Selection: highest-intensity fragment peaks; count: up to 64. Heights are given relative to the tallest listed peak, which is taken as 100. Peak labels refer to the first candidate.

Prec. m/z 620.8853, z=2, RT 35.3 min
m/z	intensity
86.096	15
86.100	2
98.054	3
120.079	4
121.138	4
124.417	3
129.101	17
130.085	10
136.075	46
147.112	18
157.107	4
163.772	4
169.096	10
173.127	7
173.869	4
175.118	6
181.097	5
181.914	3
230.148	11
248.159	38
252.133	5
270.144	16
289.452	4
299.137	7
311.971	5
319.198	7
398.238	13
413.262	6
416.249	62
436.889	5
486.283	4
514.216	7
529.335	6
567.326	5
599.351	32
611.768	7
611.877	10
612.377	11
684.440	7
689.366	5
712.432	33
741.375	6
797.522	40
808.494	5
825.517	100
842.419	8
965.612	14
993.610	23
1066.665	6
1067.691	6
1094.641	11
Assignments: 86.10 [imm(L/I)]; 129.10 [y1-H2O]; 130.09 [y1-NH3]; 147.11 [y1]; 169.10 [int. PA]; 230.15 [y2-H2O]; 248.16 [y2]; 252.13 [int. PAT-H2O]; 270.14 [int. PAT]; 319.20 [y3]; 398.24 [y4-H2O]; 413.26 [b7++]; 416.25 [y4]; 486.28 [y9++]; 529.34 [y5]; 599.35 [b5]; 611.88 [p-H2O++]; 612.38 [p-NH3++]; 684.44 [a6]; 712.43 [b6]; 797.52 [a7]; 808.49 [b7-NH3]; 825.52 [b7]; 965.61 [a9]; 993.61 [b9]; 1066.67 [y10-H2O]; 1094.64 [b10]
Peptide call: RIVTEILPATK
Assignment confidence: confident
Modified residues: none; Chemical formula: C56H101N15O16; Precursor mass error: +0.8 ppm; Explained intensity: 77%; Bonds covered: 7 of 10; Species: Arabidopsis thaliana; Precursor neutral mass: 1239.756 Da; Order not shown by the fragments: R1-I2, V3-E5

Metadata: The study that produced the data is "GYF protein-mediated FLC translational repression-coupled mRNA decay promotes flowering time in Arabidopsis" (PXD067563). The sample was taken from Arabidopsis thaliana. Cleaved with trypsin. These are HCD spectra acquired on Orbitrap Eclipse.